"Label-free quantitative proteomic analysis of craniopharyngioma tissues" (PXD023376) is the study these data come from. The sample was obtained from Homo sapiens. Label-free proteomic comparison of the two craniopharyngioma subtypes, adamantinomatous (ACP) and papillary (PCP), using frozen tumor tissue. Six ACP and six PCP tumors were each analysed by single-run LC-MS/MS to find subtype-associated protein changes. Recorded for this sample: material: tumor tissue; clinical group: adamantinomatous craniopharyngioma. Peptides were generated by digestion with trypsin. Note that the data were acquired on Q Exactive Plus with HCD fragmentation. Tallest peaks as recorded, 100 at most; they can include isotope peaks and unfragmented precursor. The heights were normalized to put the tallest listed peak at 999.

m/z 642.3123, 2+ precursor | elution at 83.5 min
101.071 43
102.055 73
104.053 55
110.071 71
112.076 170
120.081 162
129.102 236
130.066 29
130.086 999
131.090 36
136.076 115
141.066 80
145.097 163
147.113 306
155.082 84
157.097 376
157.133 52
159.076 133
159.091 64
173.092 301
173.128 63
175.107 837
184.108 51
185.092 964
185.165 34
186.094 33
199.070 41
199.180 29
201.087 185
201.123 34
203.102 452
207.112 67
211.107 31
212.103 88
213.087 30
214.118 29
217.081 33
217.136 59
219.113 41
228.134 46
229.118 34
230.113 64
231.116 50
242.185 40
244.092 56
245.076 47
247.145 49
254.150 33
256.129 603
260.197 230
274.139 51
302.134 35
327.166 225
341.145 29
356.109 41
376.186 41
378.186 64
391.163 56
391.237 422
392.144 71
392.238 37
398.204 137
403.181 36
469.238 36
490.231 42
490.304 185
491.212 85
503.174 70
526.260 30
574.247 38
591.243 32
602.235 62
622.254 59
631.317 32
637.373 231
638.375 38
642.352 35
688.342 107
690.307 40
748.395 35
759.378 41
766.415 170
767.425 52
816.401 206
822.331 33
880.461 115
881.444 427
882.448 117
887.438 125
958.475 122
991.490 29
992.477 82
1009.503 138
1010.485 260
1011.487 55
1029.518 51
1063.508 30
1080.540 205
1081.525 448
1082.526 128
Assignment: TTAEN[+0.9840]EFVMLK
ID confidence: 99%
PTMs: deamidation on N5
Theoretical neutral mass: 1282.6115 Da
Precursor error: -1.1 ppm
Explained intensity: 68%
Taxon: Homo sapiens
Residues whose order the peaks leave open: none
Peak assignments: 102.055 [imm. E], 104.053 [imm. M], 120.081 [imm. F], 129.102 [y1-H2O], 130.086 [y1-NH3], 131.090 [y1-NH3 M+1], 145.097 [internal-TA-CO], 147.113 [y1], 155.082 [internal-TA-H2O], 173.092 [internal-TA], 175.107 [a2], 185.092 [b2-H2O], 186.094 [b2-H2O M+1], 201.087 [internal-AE], 203.102 [b2], 217.081 [internal-EN[+0.9840]-CO], 231.116 [internal-VM], 242.185 [y2-H2O], 245.076 [internal-EN[+0.9840]], 247.145 [internal-FV], 256.129 [b3-H2O], 260.197 [y2], 274.139 [b3], 302.134 [internal-TAE], 376.186 [internal-EFV], 378.186 [internal-FVM], 391.237 [y3], 392.144 [internal-N[+0.9840]EF], 392.238 [y3 M+1], 403.181 [b4], 490.304 [y4], 491.212 [internal-N[+0.9840]EFV], 637.373 [y5], 638.375 [y5 M+1], 766.415 [y6], 881.444 [y7], 882.448 [y7 M+1], 992.477 [y8-H2O], 1010.485 [y8], 1011.487 [y8 M+1], 1063.508 [y9-H2O], 1081.525 [y9], 1082.526 [y9 M+1]